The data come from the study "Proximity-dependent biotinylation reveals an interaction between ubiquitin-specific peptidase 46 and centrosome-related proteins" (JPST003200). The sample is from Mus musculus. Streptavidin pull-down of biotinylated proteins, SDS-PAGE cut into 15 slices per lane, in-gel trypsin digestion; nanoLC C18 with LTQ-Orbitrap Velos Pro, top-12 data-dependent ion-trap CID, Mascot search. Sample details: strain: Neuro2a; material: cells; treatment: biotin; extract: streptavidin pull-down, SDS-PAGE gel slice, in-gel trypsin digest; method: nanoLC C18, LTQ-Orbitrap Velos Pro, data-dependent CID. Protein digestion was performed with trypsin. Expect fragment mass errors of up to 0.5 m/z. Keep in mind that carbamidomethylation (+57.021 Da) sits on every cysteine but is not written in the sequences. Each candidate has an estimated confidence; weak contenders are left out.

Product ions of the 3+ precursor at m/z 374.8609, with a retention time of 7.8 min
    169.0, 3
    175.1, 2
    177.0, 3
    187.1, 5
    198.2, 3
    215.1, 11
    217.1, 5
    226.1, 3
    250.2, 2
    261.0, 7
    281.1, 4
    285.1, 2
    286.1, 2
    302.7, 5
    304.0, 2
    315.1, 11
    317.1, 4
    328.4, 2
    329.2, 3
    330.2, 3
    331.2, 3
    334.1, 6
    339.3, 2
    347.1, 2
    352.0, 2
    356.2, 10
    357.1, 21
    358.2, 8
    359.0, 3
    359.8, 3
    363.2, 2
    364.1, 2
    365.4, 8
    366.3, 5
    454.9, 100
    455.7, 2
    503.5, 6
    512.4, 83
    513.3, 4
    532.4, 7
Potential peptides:
#1 VDFEDEIKK (fair, 70%)
Ions assigned:
ion	m/z
y(7)^2	454.9
y(8)^2	512.4
b(2)	215.1